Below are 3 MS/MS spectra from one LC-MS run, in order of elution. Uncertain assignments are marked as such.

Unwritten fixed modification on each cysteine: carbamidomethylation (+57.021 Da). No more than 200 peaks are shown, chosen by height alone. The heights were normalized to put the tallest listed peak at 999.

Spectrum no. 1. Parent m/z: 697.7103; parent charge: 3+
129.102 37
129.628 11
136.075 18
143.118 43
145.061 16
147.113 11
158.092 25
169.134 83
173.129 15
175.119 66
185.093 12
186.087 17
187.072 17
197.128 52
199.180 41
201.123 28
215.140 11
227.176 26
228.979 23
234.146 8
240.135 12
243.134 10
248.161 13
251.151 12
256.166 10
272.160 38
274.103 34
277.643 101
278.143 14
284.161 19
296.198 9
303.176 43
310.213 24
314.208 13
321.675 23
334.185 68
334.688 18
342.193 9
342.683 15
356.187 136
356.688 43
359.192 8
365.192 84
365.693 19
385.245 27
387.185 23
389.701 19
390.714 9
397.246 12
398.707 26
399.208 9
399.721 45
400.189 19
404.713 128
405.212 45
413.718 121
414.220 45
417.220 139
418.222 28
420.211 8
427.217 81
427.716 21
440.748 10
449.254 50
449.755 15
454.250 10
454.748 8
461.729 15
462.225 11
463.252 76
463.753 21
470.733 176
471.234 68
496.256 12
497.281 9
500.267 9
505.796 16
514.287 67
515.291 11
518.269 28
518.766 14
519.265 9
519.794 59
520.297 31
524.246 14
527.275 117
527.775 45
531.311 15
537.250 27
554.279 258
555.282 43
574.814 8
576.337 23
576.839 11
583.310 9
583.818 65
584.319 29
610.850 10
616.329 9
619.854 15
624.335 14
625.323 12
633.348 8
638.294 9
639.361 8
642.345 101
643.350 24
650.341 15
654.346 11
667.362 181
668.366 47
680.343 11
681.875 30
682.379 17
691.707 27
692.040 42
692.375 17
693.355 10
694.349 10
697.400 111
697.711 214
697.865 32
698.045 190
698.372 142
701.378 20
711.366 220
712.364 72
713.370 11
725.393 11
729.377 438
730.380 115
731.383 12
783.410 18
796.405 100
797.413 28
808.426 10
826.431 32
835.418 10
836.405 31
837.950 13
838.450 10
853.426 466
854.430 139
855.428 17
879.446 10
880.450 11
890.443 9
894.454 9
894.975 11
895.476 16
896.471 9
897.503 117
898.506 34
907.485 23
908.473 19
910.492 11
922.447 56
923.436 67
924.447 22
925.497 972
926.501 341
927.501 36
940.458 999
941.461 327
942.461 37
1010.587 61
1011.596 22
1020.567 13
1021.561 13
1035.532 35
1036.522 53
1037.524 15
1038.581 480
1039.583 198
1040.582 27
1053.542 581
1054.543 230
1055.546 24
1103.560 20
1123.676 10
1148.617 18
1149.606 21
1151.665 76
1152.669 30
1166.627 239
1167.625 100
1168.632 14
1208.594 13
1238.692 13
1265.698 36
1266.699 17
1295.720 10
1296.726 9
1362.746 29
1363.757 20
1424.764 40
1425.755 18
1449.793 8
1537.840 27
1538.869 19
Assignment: K[+14.0157]ELEQSPVILSGELHNQR
Confidence: moderate
Observed mass: 2090.109 Da
Fragment ions:
| m/z | ion |
|---|---|
| 145.06 | int SG |
| 158.09 | y1-NH3 |
| 169.13 | int PV-CO |
| 173.13 | int LS-CO |
| 175.12 | y1 |
| 185.09 | int SP |
| 187.07 | int GE |
| 197.13 | int PV |
| 199.18 | int IL-CO |
| 201.12 | int LS |
| 215.14 | int EL-CO |
| 227.18 | int IL |
| 243.13 | int EL |
| 251.15 | int LH |
| 272.16 | b2 |
| 274.10 | int SGE |
| 277.64 | y4^2 |
| 278.14 | y4^2+i |
| 284.16 | int SPV |
| 296.20 | int ILS-H2O |
| 303.18 | y2 |
| 310.21 | int PVI |
| 314.21 | int ILS |
| 321.68 | b5^2 |
| 334.19 | y5^2 |
| 334.69 | y5^2+i |
| 356.19 | b6-H2O^2 |
| 356.69 | b6-H2O^2+i |
| 365.19 | b6^2 |
| 365.69 | b6^2+i |
| 385.25 | b3 |
| 387.19 | int LSGE |
| 389.70 | y6-H2O^2 |
| 397.25 | int SPVI |
| 398.71 | y6^2 |
| 399.21 | y3-H2O |
| 400.19 | y3-NH3 |
| 404.71 | b7-H2O^2 |
| 405.21 | b7-H2O^2+i |
| 413.72 | b7^2 |
| 414.22 | b7^2+i |
| 417.22 | y3 |
| 418.22 | y3+i |
| 427.22 | y7^2 |
| 427.72 | y7^2+i |
| 454.25 | b8-H2O^2 |
| 454.75 | b8-H2O^2+i |
| 461.73 | y8-H2O^2 |
| 463.25 | b8^2 |
| 463.75 | b8^2+i |
| 470.73 | y8^2 |
| 471.23 | y8^2+i |
| 514.29 | b4 |
| 515.29 | b4+i |
| 518.27 | y9-H2O^2 |
| 519.79 | b9^2 |
| 520.30 | b9^2+i |
| 527.28 | y9^2 |
| 527.78 | y9^2+i |
| 537.25 | y4-NH3 |
| 554.28 | y4 |
| 555.28 | y4+i |
| 574.81 | y10-H2O^2 |
| 576.34 | b10^2 |
| 576.84 | b10^2+i |
| 583.82 | y10^2 |
| 584.32 | y10^2+i |
| 610.85 | b11-H2O^2 |
| 619.85 | b11^2 |
| 624.34 | b5-H2O |
| 625.32 | b5-NH3 |
| 633.35 | y11^2 |
| 639.36 | b12-H2O^2 |
| 642.35 | b5 |
| 643.35 | b5+i |
| 650.34 | y5-NH3 |
| 667.36 | y5 |
| 668.37 | y5+i |
| 681.88 | y12^2 |
| 682.38 | y12^2+i |
| 691.71 | precursor-H2O^3 |
| 692.04 | precursor-NH3^3 |
| 692.38 | precursor-NH3^3+i |
| 697.71 | precursor^3 |
| 698.05 | precursor^3+i |
| 701.38 | a6 |
| 711.37 | b6-H2O |
| 712.36 | b6-H2O+i |
| 713.37 | b6-H2O+2i |
| 725.39 | y13^2 |
| 729.38 | b6 |
| 730.38 | b6+i |
| 731.38 | b6+2i |
| 796.41 | y6 |
| 797.41 | y6+i |
| 808.43 | b7-H2O |
| 826.43 | b7 |
| 835.42 | y7-H2O |
| 836.41 | y7-NH3 |
| 837.95 | b15^2 |
| 838.45 | b15^2+i |
| 853.43 | y7 |
| 854.43 | y7+i |
| 855.43 | y7+2i |
| 894.98 | b16^2 |
| 895.48 | b16^2+i |
| 897.50 | a8 |
| 898.51 | a8+i |
| 907.49 | b8-H2O |
| 908.47 | b8-NH3 |
| 910.49 | y16^2 |
| 922.45 | y8-H2O |
| 923.44 | y8-NH3 |
| 924.45 | y8-NH3+i |
| 925.50 | b8 |
| 926.50 | b8+i |
| 927.50 | b8+2i |
| 940.46 | y8 |
| 941.46 | y8+i |
| 942.46 | y8+2i |
| 1010.59 | a9 |
| 1011.60 | a9+i |
| 1020.57 | b9-H2O |
| 1035.53 | y9-H2O |
| 1036.52 | y9-NH3 |
| 1037.52 | y9-NH3+i |
| 1038.58 | b9 |
| 1039.58 | b9+i |
| 1040.58 | b9+2i |
| 1053.54 | y9 |
| 1054.54 | y9+i |
| 1055.55 | y9+2i |
| 1123.68 | a10 |
| 1148.62 | y10-H2O |
| 1149.61 | y10-NH3 |
| 1151.67 | b10 |
| 1152.67 | b10+i |
| 1166.63 | y10 |
| 1167.63 | y10+i |
| 1168.63 | y10+2i |
| 1238.69 | b11 |
| 1265.70 | y11 |
| 1266.70 | y11+i |
| 1295.72 | b12 |
| 1296.73 | b12+i |
| 1362.75 | y12 |
| 1363.76 | y12+i |
| 1424.76 | b13 |
| 1537.84 | b14 |

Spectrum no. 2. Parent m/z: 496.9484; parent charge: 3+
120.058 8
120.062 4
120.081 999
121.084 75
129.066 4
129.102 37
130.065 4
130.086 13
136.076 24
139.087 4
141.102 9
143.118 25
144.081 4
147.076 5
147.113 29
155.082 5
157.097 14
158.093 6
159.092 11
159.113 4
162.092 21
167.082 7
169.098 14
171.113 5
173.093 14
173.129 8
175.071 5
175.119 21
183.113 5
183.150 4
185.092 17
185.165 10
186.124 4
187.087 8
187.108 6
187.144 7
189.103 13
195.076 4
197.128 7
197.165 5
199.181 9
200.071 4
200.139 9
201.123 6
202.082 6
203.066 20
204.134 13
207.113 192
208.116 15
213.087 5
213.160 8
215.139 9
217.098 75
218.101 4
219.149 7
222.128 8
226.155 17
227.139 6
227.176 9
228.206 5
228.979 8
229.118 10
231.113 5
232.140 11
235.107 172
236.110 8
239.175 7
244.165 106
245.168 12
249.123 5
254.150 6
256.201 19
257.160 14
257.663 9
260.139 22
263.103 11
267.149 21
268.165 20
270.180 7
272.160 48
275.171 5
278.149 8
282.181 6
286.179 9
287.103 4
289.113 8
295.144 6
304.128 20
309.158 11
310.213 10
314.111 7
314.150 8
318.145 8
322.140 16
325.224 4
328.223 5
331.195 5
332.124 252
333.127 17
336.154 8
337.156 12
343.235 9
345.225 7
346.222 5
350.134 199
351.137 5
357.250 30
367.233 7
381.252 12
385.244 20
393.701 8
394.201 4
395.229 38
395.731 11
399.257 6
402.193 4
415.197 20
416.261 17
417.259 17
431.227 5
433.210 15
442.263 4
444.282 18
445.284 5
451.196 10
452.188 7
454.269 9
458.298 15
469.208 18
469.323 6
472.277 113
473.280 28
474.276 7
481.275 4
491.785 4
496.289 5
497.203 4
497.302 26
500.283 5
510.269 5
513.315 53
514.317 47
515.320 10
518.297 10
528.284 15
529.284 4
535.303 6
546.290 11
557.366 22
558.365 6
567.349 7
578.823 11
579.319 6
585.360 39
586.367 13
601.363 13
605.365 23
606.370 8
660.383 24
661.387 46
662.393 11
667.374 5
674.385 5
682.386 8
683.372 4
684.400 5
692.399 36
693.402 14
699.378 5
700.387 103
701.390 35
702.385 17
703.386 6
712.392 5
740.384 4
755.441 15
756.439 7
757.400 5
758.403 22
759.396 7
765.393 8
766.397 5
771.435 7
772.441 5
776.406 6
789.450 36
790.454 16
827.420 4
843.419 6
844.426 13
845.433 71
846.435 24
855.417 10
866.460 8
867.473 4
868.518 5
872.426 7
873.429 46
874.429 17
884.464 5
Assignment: K[+14.0157]LSEIDPSFTLPK
Confidence: high
Theoretical neutral mass: 1487.8235 Da
Share of listed intensity explained: 57%
Bond coverage: 11 of 12
Observed mass: 1487.823 Da
Stretches of unproven order: K1-L2
Fragment ions:
| m/z | ion |
|---|---|
| 120.08 | imm F |
| 121.08 | imm F+i |
| 129.10 | y1-H2O |
| 130.09 | y1-NH3 |
| 147.11 | y1 |
| 157.10 | int PS-CO |
| 167.08 | int PS-H2O |
| 173.13 | int LS-CO |
| 183.11 | int LS-H2O |
| 185.09 | int PS |
| 187.14 | int TL-CO |
| 197.13 | int TL-H2O |
| 201.12 | int LS |
| 207.11 | int SF-CO |
| 208.12 | int SF-CO+i |
| 213.09 | int DP |
| 215.14 | int TL |
| 217.10 | int SF-H2O |
| 218.10 | int SF-H2O+i |
| 226.16 | y2-H2O |
| 227.14 | y2-NH3 |
| 228.21 | a2 |
| 229.12 | int ID |
| 231.11 | int FT-H2O |
| 235.11 | int SF |
| 236.11 | int SF+i |
| 239.18 | b2-NH3 |
| 244.17 | y2 |
| 245.17 | y2+i |
| 249.12 | int FT |
| 256.20 | b2 |
| 318.15 | int SFT-H2O |
| 325.22 | b3-H2O |
| 336.15 | int SFT |
| 343.24 | b3 |
| 357.25 | y3 |
| 395.23 | y7^2 |
| 395.73 | y7^2+i |
| 433.21 | int PSFT |
| 444.28 | a4 |
| 445.28 | a4+i |
| 454.27 | b4-H2O |
| 458.30 | y4 |
| 472.28 | b4 |
| 473.28 | b4+i |
| 500.28 | y9-H2O^2 |
| 546.29 | int PSFTL |
| 557.37 | a5 |
| 558.37 | a5+i |
| 567.35 | b5-H2O |
| 585.36 | b5 |
| 586.37 | b5+i |
| 605.37 | y5 |
| 606.37 | y5+i |
| 674.39 | y6-H2O |
| 692.40 | y6 |
| 693.40 | y6+i |
| 700.39 | b6 |
| 701.39 | b6+i |
| 771.44 | y7-H2O |
| 772.44 | y7-H2O+i |
| 789.45 | y7 |
| 790.45 | y7+i |
| 866.46 | b8-H2O |
| 884.46 | b8 |

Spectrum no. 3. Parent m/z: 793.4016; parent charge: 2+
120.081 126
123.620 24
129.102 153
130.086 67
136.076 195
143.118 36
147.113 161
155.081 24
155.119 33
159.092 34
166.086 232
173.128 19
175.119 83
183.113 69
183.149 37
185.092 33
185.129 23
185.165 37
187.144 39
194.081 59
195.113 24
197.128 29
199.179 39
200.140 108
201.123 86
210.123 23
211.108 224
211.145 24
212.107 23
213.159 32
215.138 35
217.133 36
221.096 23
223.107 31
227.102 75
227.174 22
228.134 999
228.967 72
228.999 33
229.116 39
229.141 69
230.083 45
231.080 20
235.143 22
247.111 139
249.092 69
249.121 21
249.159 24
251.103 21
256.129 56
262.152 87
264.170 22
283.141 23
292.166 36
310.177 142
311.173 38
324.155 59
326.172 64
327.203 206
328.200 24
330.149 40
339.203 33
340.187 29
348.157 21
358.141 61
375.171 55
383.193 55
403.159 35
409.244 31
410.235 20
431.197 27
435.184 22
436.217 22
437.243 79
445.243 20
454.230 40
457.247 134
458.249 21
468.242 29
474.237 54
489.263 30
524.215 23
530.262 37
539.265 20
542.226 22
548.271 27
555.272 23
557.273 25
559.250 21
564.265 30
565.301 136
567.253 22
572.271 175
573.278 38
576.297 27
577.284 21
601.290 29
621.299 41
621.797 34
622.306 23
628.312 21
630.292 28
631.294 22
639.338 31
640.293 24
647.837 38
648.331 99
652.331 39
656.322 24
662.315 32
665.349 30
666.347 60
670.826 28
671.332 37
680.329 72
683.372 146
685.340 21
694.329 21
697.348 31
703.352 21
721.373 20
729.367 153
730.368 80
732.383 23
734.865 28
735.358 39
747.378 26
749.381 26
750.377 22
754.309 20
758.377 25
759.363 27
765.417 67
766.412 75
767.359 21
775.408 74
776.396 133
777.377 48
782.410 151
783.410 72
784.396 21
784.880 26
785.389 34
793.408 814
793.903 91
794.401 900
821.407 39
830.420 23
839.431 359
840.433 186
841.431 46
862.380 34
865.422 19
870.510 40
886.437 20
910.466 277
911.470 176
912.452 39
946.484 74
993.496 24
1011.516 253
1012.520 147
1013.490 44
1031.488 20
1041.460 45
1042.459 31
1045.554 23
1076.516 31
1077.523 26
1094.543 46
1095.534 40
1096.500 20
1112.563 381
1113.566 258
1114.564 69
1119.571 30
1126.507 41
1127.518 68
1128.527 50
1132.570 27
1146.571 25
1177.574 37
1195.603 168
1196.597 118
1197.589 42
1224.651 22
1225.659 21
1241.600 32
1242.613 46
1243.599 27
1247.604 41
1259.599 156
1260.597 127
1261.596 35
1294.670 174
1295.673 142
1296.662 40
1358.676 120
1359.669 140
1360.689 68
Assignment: VQVM[+15.9949]TTAGPIDFYK
Confidence: very high
Theoretical neutral mass: 1584.7858 Da
Share of listed intensity explained: 53%
Bond coverage: 11 of 13
Observed mass: 1584.789 Da
Stretches of unproven order: V1-Q2, P9-I10
Fragment ions:
| m/z | ion |
|---|---|
| 120.08 | imm F |
| 129.10 | y1-H2O |
| 130.09 | y1-NH3 |
| 136.08 | imm Y |
| 147.11 | y1 |
| 155.08 | int GP |
| 183.15 | int PI-CO |
| 200.14 | a2 |
| 210.12 | b2-H2O |
| 211.11 | b2-NH3 |
| 211.15 | int PI |
| 221.10 | int M[+15.9949]T-CO |
| 228.13 | b2 |
| 231.08 | int M[+15.9949]T-H2O |
| 247.11 | int VM[+15.9949] |
| 249.09 | int M[+15.9949]T |
| 292.17 | y2-H2O |
| 310.18 | y2 |
| 326.17 | int PID |
| 327.20 | b3 |
| 330.15 | int VM[+15.9949]T-H2O |
| 339.20 | int AGPI |
| 348.16 | int VM[+15.9949]T |
| 375.17 | int QVM[+15.9949] |
| 383.19 | int GPID |
| 457.25 | y3 |
| 458.25 | y3+i |
| 474.24 | b4 |
| 548.27 | y10-NH3^2 |
| 557.27 | b5-H2O |
| 572.27 | y4 |
| 573.28 | y4+i |
| 621.30 | y11-H2O^2 |
| 621.80 | y11-H2O^2+i |
| 670.83 | y12-H2O^2 |
| 671.33 | y12-H2O^2+i |
| 683.37 | b7-CH4SO |
| 729.37 | b7-H2O |
| 730.37 | b7-H2O+i |
| 734.87 | y13-H2O^2 |
| 735.36 | y13-NH3^2 |
| 747.38 | b7 |
| 782.41 | y6 |
| 783.41 | y6+i |
| 784.40 | precursor-H2O^2 |
| 839.43 | y7 |
| 840.43 | y7+i |
| 841.43 | y7+2i |
| 910.47 | y8 |
| 911.47 | y8+i |
| 993.50 | y9-H2O |
| 1011.52 | y9 |
| 1012.52 | y9+i |
| 1094.54 | y10-H2O |
| 1112.56 | y10 |
| 1113.57 | y10+i |
| 1114.56 | y10+2i |
| 1195.60 | y11-CH4SO |
| 1196.60 | y11-CH4SO+i |
| 1241.60 | y11-H2O |
| 1242.61 | y11-H2O+i |
| 1259.60 | y11 |
| 1260.60 | y11+i |
| 1261.60 | y11+2i |
| 1294.67 | y12-CH4SO |
| 1295.67 | y12-CH4SO+i |
| 1358.68 | y12 |
| 1359.67 | y12+i |

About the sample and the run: Experimental condition: organism: Metallosphaera javensis; material: whole cells; treatment: none (host monoculture). Digested with trypsin. The mass spectrometer used was Orbitrap Exploris 480, with HCD as the fragmentation method.